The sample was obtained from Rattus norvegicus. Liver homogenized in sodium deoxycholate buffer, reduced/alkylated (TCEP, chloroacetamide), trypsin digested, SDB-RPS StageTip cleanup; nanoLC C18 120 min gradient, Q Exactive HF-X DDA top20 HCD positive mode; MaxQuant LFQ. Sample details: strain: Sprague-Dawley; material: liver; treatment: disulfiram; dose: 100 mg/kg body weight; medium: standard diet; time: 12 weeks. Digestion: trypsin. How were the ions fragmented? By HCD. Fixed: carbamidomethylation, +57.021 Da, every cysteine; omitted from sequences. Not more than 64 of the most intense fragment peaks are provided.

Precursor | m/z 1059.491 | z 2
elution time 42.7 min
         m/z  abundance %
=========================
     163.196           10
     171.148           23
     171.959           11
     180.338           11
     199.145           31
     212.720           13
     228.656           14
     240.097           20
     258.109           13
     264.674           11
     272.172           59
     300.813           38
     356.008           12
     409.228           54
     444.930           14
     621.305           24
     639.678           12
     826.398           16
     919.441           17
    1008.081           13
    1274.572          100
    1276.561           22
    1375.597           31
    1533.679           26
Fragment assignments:
m/z 272.172: y(2)+
m/z 409.228: y(3)+
m/z 621.305: y(5)+
m/z 919.441: y(8)+
m/z 1274.572: y(11)+
m/z 1375.597: y(12)+
m/z 1533.679: y(14)+
m/z 199.145: b(2)+
m/z 826.398: b(8)-H2O+
m/z 171.148: a(2)+
m/z 240.097: int. EQ-H2O
m/z 258.109: int. EQ
Matches:
#1 VVEQEGTTPEESPNPDHPR	high, 90%
Modified residues: none | Theoretical neutral mass: 2116.9661 Da | Matched intensity: 70% | Protein match: Inter alpha-trypsin inhibitor, heavy chain 4 (Itih4, F7EYF5) | Measured neutral mass: 2116.967 Da